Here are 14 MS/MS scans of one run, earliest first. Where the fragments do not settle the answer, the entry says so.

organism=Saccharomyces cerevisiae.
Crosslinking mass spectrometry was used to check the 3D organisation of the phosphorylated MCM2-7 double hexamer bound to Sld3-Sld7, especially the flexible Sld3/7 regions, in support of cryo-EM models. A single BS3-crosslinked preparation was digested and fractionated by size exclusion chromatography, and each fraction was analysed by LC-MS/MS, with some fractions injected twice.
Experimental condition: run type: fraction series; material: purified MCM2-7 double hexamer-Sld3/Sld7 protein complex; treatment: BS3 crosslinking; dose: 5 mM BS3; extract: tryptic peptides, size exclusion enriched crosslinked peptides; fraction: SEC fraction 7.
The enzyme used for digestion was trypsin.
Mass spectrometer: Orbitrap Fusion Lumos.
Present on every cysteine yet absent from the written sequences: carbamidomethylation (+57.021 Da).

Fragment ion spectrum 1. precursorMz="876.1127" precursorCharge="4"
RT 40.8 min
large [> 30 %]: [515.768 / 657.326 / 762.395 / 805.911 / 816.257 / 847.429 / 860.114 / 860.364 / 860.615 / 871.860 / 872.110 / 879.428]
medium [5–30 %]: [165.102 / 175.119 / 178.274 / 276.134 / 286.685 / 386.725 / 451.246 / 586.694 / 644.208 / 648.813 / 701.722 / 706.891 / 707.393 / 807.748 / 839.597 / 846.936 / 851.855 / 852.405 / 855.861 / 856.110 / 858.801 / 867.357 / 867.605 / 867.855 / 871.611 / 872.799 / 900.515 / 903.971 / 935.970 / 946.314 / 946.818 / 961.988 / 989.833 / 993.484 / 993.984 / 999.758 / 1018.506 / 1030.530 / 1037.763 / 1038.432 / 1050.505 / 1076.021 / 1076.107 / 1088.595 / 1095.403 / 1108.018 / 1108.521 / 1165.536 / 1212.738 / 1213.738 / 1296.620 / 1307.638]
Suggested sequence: FQDDEQNAGEDDNDIM[+15.9949]SPLPADEEAELQRR + a calcium ion in place of two protons (+37.947 Da) (site open) - 90%
Ions assigned: 175.119 -> y1, 276.134 -> b2, 286.685 -> y4++, 386.725 -> y6++, 451.246 -> y7++, 515.768 -> y8++, 648.813 -> y11-NH3++, 657.326 -> y11++, 762.395 -> y13++, 805.911 -> y14++, 847.429 -> y15-CH4SO++, 860.114 -> prec-CH4SO++++, 860.364 -> prec-CH4SO++++ 13C, 860.615 -> prec-CH4SO++++ 13C2, 871.611 -> prec-H2O++++, 871.860 -> prec-NH3++++, 872.110 -> prec-NH3++++ 13C, 879.428 -> y15++, 903.971 -> y16-CH4SO++, 935.970 -> y16++, 993.484 -> y17++, 993.984 -> y17++ 13C, 1018.506 -> y18-CH4SO++, 1030.530 -> y8, 1037.763 -> y27+++, 1050.505 -> y18++, 1076.021 -> y19-CH4SO++, 1076.107 -> y28+++, 1108.018 -> y19++, 1108.521 -> y19++ 13C, 1165.536 -> y20++, 1296.620 -> y11-NH3

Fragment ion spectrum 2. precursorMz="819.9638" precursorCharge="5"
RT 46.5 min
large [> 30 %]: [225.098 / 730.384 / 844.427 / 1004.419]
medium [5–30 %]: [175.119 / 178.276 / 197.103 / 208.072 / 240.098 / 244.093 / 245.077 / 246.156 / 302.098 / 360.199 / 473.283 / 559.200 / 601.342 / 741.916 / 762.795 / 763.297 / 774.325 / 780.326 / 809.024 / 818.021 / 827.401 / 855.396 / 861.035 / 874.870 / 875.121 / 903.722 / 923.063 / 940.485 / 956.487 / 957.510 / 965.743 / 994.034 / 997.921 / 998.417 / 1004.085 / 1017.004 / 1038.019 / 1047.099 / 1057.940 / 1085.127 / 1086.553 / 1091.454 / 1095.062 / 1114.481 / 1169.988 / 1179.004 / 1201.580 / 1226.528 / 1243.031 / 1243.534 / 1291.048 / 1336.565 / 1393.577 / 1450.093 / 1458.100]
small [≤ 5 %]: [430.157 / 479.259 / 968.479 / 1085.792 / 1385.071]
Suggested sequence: SHPENDEDREGEELKNN[+0.9840]GESAIEQGEDEINEQLNAR - 70%; else SHPENDEDREGEELKN[+0.9840]NGESAIEQGEDEINEQLNAR - 15%
Positional isomers that this scan does not fully resolve.
Ions assigned (top candidate): 175.119 -> y1, 197.103 -> a2, 225.098 -> b2, 244.093 -> internal-EN, 245.077 -> internal-DE, 246.156 -> y2, 302.098 -> internal-N[+0.9840]GE, 360.199 -> y3, 430.157 -> internal-QGED, 473.283 -> y4, 479.259 -> y8++, 601.342 -> y5, 730.384 -> y6, 762.795 -> b13++, 763.297 -> b13++ 13C, 780.326 -> b21+++, 818.021 -> b22+++, 827.401 -> y7-NH3, 844.427 -> y7, 861.035 -> b23+++, 874.870 -> b15-NH3++, 903.722 -> b24+++, 940.485 -> y8-NH3, 957.510 -> y8, 965.743 -> b26+++, 997.921 -> b17++, 998.417 -> b17++ 13C, 1004.085 -> b27+++, 1004.419 -> b27+++ 13C, 1047.099 -> b28+++, 1086.553 -> y9, 1169.988 -> b21++, 1201.580 -> y10, 1226.528 -> b22++, 1291.048 -> b23++

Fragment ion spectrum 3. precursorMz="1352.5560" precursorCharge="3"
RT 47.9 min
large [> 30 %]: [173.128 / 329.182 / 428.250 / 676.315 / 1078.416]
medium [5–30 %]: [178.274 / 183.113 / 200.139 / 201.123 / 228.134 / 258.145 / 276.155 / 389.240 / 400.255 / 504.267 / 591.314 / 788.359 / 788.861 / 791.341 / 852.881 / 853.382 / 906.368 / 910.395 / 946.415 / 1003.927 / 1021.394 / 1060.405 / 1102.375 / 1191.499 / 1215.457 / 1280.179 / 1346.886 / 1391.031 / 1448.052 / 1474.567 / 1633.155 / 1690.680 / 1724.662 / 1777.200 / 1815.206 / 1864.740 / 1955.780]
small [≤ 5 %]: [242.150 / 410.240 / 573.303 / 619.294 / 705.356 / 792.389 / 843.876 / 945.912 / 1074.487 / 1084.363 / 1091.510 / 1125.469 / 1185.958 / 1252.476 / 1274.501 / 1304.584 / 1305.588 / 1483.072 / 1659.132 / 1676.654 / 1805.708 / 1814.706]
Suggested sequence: SIQVYNSNNAANYNDDQDDADERDLLGDDDGDDLEK with an aluminium ion in place of three protons (+23.958 Da) (unlocalised) - 90%
Ions assigned: 173.128 -> a2, 183.113 -> b2-H2O, 200.139 -> internal-QV-CO, 201.123 -> b2, 228.134 -> internal-QV, 242.150 -> internal-IQ, 258.145 -> y2-H2O, 276.155 -> y2, 329.182 -> b3, 389.240 -> y3, 400.255 -> a4, 410.240 -> b4-H2O, 428.250 -> b4, 504.267 -> y4, 573.303 -> b5-H2O, 591.314 -> b5, 619.294 -> y5, 676.315 -> y6, 705.356 -> b6, 788.359 -> y14++, 788.861 -> y14++ 13C, 791.341 -> y7, 792.389 -> b7, 843.876 -> y15-H2O++, 852.881 -> y15++, 853.382 -> y15++ 13C, 906.368 -> y8, 910.395 -> y16++, 945.912 -> y17++, 1021.394 -> y9, 1060.405 -> y10-H2O, 1074.487 -> b10-NH3, 1078.416 -> y10, 1091.510 -> b10, 1185.958 -> y21-NH3++, 1191.499 -> y11, 1304.584 -> y12, 1305.588 -> y12 13C, 1346.886 -> prec-NH3+++, 1474.567 -> y26-NH3++, 1483.072 -> y26++, 1633.155 -> b29++, 1690.680 -> b30++, 1724.662 -> y31-NH3++, 1805.708 -> y32-H2O++, 1814.706 -> y32++, 1815.206 -> y32++ 13C

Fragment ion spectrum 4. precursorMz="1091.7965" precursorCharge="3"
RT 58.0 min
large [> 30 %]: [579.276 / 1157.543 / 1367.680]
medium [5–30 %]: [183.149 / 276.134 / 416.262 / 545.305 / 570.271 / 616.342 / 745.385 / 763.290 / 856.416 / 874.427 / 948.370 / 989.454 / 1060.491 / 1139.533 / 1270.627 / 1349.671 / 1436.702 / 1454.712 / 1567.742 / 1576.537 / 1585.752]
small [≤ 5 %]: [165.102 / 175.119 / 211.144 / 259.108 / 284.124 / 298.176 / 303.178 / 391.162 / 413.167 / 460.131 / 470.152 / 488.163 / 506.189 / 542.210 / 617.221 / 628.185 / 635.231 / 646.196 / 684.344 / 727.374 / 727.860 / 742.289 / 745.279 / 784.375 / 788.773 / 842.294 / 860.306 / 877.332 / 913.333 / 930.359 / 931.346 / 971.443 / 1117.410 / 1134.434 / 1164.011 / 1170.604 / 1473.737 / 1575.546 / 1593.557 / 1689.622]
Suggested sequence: unidentified

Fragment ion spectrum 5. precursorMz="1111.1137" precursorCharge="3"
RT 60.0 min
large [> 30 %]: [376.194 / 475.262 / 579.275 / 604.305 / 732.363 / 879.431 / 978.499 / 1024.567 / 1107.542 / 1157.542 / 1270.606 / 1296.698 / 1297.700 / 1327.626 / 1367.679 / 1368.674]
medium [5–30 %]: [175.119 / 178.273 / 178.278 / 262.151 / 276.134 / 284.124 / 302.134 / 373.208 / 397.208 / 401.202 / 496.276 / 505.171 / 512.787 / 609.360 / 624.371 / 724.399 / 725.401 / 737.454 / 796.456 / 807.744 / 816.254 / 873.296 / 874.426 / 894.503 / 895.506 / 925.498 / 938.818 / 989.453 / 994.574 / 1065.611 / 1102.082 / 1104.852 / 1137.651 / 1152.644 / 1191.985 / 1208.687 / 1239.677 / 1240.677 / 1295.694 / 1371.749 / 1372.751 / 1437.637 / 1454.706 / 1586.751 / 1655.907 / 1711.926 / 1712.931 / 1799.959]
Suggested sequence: FQDDEQNAGEDDNDIM[+15.9949]SPLPADEEAELQR with an aluminium ion in place of three protons (+23.958 Da); the site is not settled - 40%
Ions assigned: 175.119 -> y1, 276.134 -> b2, 284.124 -> internal-PAD, 397.208 -> internal-LPAD, 579.275 -> y10++, 874.426 -> y7, 989.453 -> y8, 1157.542 -> y10, 1367.679 -> y12, 1368.674 -> y12 13C, 1454.706 -> y13

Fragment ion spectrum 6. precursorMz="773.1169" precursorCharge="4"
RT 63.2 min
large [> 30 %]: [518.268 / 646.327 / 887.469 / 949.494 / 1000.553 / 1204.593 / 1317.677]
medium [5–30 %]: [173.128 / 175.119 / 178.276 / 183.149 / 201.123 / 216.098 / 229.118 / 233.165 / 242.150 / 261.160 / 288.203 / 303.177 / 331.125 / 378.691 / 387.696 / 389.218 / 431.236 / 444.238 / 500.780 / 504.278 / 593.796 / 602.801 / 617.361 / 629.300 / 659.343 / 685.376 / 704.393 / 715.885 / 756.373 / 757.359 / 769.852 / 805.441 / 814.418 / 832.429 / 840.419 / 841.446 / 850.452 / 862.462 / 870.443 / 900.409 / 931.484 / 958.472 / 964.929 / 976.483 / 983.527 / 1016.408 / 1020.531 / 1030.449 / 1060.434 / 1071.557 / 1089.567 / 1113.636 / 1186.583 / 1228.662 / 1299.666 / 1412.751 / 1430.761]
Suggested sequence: LFQASTMDAASQDPIGGLNQASGTSLSEIR + an aluminium ion in place of three protons (+23.958 Da) (site open) - 40%
Ions assigned: 175.119 -> y1, 216.098 -> internal-ASG, 233.165 -> a2, 261.160 -> b2, 288.203 -> y2, 331.125 -> internal-SQD, 389.218 -> b3, 504.278 -> y4, 617.361 -> y5, 704.393 -> y6, 805.441 -> y7, 841.446 -> y17-H2O++, 850.452 -> y17++, 862.462 -> y8, 931.484 -> y9-H2O, 949.494 -> y9, 1020.531 -> y10, 1060.434 -> b10

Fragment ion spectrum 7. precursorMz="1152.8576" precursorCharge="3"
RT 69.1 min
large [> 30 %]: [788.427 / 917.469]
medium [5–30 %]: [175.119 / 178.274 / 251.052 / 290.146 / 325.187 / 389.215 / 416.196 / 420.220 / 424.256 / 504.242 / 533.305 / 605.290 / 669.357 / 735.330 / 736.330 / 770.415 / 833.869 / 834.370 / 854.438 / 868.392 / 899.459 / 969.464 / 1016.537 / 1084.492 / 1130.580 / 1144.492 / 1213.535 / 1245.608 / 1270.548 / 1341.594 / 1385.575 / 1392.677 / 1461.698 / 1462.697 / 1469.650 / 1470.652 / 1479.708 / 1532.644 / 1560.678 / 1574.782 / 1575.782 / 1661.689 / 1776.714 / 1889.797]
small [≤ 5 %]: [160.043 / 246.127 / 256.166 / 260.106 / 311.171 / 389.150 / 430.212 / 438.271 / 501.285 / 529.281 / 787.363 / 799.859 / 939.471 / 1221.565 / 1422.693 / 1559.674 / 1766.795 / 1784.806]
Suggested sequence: LPNVSSAGQDDEQQQSVIS[+79.9663]FDNVEPGTISTGR as its M+1 isotope - 60%; else LPNVSSAGQDDEQQQS[+79.9663]VISFDNVEPGTISTGR as its M+1 isotope - 35%
Positional isomers that this scan does not fully resolve.
Ions assigned (top candidate): 175.119 -> y1, 311.171 -> internal-PNV, 325.187 -> b3, 420.220 -> y4, 424.256 -> b4, 533.305 -> y5, 669.357 -> b7, 770.415 -> y8-H2O, 788.427 -> y8, 854.438 -> b9, 899.459 -> y9-H2O, 917.469 -> y9, 969.464 -> b10, 1016.537 -> y10, 1084.492 -> b11, 1130.580 -> y11, 1213.535 -> b12, 1245.608 -> y12, 1341.594 -> b13, 1392.677 -> y13, 1461.698 -> y14-H3PO4, 1462.697 -> y14-H3PO4 13C, 1469.650 -> b14, 1470.652 -> b14 13C, 1559.674 -> y14, 1560.678 -> y14 13C, 1574.782 -> y15-H3PO4, 1575.782 -> y15-H3PO4 13C, 1766.795 -> b17-NH3

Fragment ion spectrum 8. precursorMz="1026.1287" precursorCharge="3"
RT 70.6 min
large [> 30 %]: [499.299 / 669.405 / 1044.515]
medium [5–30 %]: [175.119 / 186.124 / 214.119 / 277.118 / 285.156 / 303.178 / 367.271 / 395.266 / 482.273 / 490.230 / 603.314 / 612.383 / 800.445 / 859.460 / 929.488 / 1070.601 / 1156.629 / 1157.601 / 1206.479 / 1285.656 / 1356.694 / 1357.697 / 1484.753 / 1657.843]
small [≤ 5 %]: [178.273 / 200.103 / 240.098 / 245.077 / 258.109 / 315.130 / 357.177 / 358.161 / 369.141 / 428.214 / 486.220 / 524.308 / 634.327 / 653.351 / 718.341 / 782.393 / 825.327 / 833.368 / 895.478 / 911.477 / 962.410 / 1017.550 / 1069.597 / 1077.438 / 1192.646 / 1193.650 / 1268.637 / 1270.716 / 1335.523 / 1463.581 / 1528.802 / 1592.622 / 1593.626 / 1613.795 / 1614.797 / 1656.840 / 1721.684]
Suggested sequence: none found

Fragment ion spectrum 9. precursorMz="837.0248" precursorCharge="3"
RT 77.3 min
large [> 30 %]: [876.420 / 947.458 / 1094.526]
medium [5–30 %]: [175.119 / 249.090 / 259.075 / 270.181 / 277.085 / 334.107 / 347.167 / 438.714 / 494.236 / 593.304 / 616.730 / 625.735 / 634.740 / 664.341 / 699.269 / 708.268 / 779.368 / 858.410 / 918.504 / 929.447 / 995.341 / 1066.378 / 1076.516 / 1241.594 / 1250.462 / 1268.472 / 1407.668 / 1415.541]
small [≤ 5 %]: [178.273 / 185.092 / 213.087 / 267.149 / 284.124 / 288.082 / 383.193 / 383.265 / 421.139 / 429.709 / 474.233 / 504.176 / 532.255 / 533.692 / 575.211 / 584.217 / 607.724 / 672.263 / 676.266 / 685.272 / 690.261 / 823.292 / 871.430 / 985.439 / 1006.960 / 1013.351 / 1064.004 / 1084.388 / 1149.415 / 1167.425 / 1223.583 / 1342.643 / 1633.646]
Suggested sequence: unknown

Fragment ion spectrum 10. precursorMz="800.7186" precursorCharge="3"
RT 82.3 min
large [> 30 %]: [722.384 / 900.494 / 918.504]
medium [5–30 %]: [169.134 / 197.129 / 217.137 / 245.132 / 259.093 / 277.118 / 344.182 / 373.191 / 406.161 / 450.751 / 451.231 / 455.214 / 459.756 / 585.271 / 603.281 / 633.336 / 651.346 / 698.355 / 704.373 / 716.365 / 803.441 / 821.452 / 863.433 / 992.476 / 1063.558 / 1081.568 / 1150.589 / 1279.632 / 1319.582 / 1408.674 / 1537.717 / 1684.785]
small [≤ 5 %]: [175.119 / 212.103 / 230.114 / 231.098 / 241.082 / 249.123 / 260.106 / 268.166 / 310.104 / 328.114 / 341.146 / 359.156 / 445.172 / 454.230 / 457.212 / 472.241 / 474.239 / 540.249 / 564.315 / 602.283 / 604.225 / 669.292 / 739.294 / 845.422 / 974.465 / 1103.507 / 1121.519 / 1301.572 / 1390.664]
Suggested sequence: LMQTEIFEEES[-18.0106]YPVASLFER - 85%
Ions assigned: 169.134 -> internal-PV-CO, 175.119 -> y1, 197.129 -> internal-PV, 212.103 -> internal-QT-H2O, 217.137 -> a2, 230.114 -> internal-QT, 231.098 -> internal-TE, 241.082 -> internal-EE-H2O, 245.132 -> b2, 249.123 -> internal-FE-CO, 259.093 -> internal-EE, 260.106 -> internal-MQ, 268.166 -> internal-PVA, 277.118 -> internal-FE, 310.104 -> internal-EES[-18.0106]-H2O, 328.114 -> internal-EES[-18.0106], 341.146 -> internal-QTE-H2O, 344.182 -> internal-TEI, 359.156 -> internal-QTE, 373.191 -> b3, 406.161 -> internal-FEE, 450.751 -> y8-H2O++, 451.231 -> y3, 457.212 -> b4-NH3, 459.756 -> y8++, 472.241 -> internal-QTEI, 474.239 -> b4, 564.315 -> y4, 585.271 -> b5-H2O, 603.281 -> b5, 633.336 -> y5-H2O, 651.346 -> y5, 698.355 -> b6-H2O, 704.373 -> y6-H2O, 716.365 -> b6, 722.384 -> y6, 803.441 -> y7-H2O, 821.452 -> y7, 845.422 -> b7-H2O, 863.433 -> b7, 900.494 -> y8-H2O, 918.504 -> y8, 974.465 -> b8-H2O, 992.476 -> b8, 1063.558 -> y9-H2O, 1081.568 -> y9, 1103.507 -> b9-H2O, 1121.519 -> b9, 1150.589 -> y10, 1279.632 -> y11, 1301.572 -> b11-H2O, 1319.582 -> b11, 1390.664 -> y12-H2O, 1408.674 -> y12, 1537.717 -> y13, 1684.785 -> y14

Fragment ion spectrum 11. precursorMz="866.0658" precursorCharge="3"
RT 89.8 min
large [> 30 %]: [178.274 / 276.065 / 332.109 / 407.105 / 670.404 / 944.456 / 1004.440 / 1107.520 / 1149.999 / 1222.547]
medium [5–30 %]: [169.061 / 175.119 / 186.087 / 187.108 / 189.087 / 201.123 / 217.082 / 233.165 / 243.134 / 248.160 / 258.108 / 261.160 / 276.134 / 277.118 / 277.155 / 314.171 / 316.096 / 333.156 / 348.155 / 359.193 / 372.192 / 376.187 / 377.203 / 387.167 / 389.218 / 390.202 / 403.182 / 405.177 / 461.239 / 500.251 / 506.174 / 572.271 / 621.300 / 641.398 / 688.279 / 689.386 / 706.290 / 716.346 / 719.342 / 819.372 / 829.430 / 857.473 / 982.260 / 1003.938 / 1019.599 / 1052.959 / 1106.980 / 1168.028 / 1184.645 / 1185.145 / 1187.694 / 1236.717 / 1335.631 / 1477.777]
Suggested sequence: DCMVSLIVDNNLDYDLD[-18.0106]EIETK - 50%; else DCMVSLIVDNNLDYDLDE[-18.0106]IETK - 35%
Positional isomers that this scan does not fully resolve.
Ions assigned (top candidate): 248.160 -> y2, 276.065 -> b2, 359.193 -> y3-H2O, 377.203 -> y3, 407.105 -> b3, 506.174 -> b4, 688.279 -> b6-H2O, 706.290 -> b6, 716.346 -> y6, 819.372 -> b7, 829.430 -> y7, 944.456 -> y8, 1107.520 -> y9, 1222.547 -> y10, 1335.631 -> y11

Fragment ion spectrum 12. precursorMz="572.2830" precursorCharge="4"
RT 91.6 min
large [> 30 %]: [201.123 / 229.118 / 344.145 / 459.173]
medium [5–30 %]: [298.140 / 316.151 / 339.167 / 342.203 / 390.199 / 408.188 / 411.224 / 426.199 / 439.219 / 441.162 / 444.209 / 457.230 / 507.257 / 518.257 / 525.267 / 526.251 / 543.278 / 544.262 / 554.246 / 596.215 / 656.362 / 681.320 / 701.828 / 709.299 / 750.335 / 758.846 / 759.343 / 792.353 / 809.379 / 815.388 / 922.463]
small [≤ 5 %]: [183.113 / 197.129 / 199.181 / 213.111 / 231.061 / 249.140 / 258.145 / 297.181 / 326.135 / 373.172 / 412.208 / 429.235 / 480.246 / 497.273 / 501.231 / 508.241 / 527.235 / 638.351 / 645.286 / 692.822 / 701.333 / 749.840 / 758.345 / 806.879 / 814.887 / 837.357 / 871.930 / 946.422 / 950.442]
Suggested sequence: ELNSVIIDLDDILQYQNEK plus an aluminium ion in place of three protons (+23.958 Da), site not determined - 90%
Ions assigned: 258.145 -> y2-H2O, 339.167 -> b3-H2O, 342.203 -> internal-IID, 344.145 -> internal-DLD, 373.172 -> y3-NH3, 390.199 -> y3, 426.199 -> b4-H2O, 444.209 -> b4, 457.230 -> internal-IDLD, 501.231 -> y4-NH3, 518.257 -> y4, 525.267 -> b5-H2O, 526.251 -> b5-NH3, 543.278 -> b5, 638.351 -> b6-H2O, 645.286 -> y10++, 656.362 -> b6, 681.320 -> y5, 692.822 -> y11-H2O++, 701.828 -> y11++, 750.335 -> y12-H2O++, 759.343 -> y12++, 792.353 -> y6-NH3, 806.879 -> y13-H2O++, 809.379 -> y6, 922.463 -> y7

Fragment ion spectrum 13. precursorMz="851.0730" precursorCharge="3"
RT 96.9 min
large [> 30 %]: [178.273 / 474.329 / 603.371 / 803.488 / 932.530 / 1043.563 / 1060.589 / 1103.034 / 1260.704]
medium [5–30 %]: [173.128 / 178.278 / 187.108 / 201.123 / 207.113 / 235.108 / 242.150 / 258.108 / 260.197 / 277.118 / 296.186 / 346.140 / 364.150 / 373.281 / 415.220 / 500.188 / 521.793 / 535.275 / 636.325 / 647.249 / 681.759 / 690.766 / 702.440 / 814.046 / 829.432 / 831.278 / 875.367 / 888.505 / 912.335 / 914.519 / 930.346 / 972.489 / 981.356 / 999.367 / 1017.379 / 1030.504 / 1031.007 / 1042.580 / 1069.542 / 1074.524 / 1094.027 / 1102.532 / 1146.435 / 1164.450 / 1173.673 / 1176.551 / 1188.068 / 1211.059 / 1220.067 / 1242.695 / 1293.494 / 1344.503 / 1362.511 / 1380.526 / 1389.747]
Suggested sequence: ISM[+15.9949]GSGEEVSFESLQETVETLLK plus a sodium ion in place of a proton (+21.982 Da), site not determined - 90%
Ions assigned: 173.128 -> a2, 187.108 -> internal-VS, 201.123 -> b2, 207.113 -> internal-SF-CO, 235.108 -> internal-SF, 242.150 -> internal-LQ, 258.108 -> internal-QE, 260.197 -> y2, 277.118 -> internal-FE, 346.140 -> internal-SFE-H2O, 364.150 -> internal-SFE, 373.281 -> y3, 474.329 -> y4, 521.793 -> y9-H2O++, 603.371 -> y5, 702.440 -> y6, 803.488 -> y7, 914.519 -> y8-H2O, 932.530 -> y8, 1030.504 -> y18++, 1031.007 -> y18++ 13C, 1042.580 -> y9-H2O, 1043.563 -> y9-NH3, 1060.589 -> y9, 1094.027 -> y20-NH3++, 1102.532 -> y20++, 1173.673 -> y10, 1211.059 -> y22-NH3++, 1242.695 -> y11-H2O, 1260.704 -> y11, 1389.747 -> y12

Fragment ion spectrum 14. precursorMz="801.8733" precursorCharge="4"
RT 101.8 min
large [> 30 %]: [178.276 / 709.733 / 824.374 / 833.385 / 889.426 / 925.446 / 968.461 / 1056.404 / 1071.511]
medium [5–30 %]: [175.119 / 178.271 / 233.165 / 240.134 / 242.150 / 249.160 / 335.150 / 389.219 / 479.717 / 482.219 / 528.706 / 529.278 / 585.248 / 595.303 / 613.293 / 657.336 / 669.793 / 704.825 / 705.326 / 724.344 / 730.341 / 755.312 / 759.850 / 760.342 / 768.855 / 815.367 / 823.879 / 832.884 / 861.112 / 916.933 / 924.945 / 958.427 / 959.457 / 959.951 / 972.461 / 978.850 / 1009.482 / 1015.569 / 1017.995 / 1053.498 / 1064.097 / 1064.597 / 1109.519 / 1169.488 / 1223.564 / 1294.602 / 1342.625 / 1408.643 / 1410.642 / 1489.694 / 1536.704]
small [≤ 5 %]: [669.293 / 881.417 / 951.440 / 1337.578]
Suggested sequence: FLQGT[+79.9663]QADDLVSAIQQNANHFTELFCR as its M+1 isotope - 99%
Ions assigned: 175.119 -> y1, 233.165 -> a2, 242.150 -> internal-LQ, 335.150 -> y2, 389.219 -> b3, 482.219 -> y3, 529.278 -> b5-H3PO4, 595.303 -> y4, 657.336 -> b6-H3PO4, 704.825 -> y11++, 705.326 -> y11++ 13C, 724.344 -> y5, 755.312 -> b6, 759.850 -> y12-H2O++, 760.342 -> y12-NH3++, 768.855 -> y12++, 823.879 -> y13-H2O++, 824.374 -> y13-NH3++, 832.884 -> y13++, 833.385 -> y13++ 13C, 889.426 -> y14++, 924.945 -> y15++, 925.446 -> y15++ 13C, 958.427 -> b9-H3PO4, 959.457 -> y16-H2O++, 959.951 -> y16-NH3++, 968.461 -> y16++, 972.461 -> y7, 1009.482 -> y17-NH3++, 1017.995 -> y17++, 1056.404 -> b9, 1071.511 -> b10-H3PO4, 1109.519 -> y8, 1169.488 -> b10, 1223.564 -> y9, 1294.602 -> y10, 1337.578 -> b12-H2O, 1408.643 -> y11, 1536.704 -> y12